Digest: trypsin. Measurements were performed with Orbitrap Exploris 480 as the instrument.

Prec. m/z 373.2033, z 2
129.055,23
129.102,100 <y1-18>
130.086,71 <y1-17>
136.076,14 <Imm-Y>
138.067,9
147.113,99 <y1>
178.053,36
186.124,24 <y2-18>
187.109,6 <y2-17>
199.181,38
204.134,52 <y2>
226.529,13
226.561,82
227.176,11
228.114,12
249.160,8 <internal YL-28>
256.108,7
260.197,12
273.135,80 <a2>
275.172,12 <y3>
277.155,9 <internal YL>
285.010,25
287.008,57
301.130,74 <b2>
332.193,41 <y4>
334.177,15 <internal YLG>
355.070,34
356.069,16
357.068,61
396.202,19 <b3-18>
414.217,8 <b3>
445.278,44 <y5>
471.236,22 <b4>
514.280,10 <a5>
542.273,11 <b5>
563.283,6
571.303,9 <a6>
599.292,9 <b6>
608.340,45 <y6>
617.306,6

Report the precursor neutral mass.
In daltons, 744.392, from (m/z − 1.00728) × 2.

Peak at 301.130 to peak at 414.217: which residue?
The spacing of 113.087 matches leucine or isoleucine (L/I), whose residue mass is 113.084.

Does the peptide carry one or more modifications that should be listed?
No reportable modification.

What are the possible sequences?
1. HYLGAGK 99%